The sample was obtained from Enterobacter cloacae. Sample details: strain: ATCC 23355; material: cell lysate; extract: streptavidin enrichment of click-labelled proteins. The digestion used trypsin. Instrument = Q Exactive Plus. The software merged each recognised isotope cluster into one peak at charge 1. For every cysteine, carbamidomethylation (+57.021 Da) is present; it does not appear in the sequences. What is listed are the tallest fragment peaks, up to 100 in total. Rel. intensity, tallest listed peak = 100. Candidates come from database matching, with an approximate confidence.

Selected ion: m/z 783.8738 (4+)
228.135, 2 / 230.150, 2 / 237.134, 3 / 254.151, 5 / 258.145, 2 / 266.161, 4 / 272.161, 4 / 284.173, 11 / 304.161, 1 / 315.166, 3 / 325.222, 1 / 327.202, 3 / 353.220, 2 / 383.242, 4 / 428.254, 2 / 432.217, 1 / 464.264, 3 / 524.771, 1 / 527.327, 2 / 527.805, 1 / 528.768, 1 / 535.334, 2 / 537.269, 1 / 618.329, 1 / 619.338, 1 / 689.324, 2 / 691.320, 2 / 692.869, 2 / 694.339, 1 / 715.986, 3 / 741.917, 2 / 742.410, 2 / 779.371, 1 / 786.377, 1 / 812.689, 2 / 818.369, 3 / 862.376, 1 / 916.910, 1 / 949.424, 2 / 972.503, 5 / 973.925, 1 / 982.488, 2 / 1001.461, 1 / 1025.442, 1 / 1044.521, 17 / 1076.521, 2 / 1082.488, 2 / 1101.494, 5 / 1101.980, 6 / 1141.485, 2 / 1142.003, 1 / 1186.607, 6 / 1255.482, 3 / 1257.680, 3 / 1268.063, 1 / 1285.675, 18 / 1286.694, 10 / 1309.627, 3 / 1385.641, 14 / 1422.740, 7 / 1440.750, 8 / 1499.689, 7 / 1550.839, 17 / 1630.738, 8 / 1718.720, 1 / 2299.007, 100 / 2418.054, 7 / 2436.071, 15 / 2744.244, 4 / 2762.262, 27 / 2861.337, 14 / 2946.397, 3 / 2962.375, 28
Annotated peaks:
1044.521	y9+
1385.641	y12+ +PED
1499.689	y13+ +N
1630.738	y14+ +M
916.910	y16++ +SD
973.925	y17++ +N
1101.494	y20++ +GPT
2299.007	y21+ +P
2436.071	y22+ +H
812.689	y22+++
1268.063	y23++ +V
2762.262	y25+ +NL
2861.337	y26+ +V
2962.375	y27+ +T
272.161	b3+ +GIT
1141.485	y21-NH3++
2418.054	y22-H2O+
2744.244	y25-H2O+
254.151	b3-H2O+
353.220	b4-H2O+
779.371	precursor-H2O++++
228.135	int. NL
237.134	int. VH
315.166	int. TVN
327.202	int. VNL
428.254	int. ITVN
464.264	int. NLVH
Top candidate: GITVNLVHPGPTNSDMNPEDGEQAEAQRR
Probability: 90%
Competing matches: none found
Modifications: none
Molecular formula: C128H206N42O48S
Calculated mass: 3131.4690 Da
Precursor mass error: -0.9 ppm
Share of listed intensity explained: 64%
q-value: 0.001
Precursor neutral mass: 3131.466 Da
Residues whose order the peaks leave open: G1-I2, N5-L6, G10-T12, S14-D15, P18-D20, G21-R29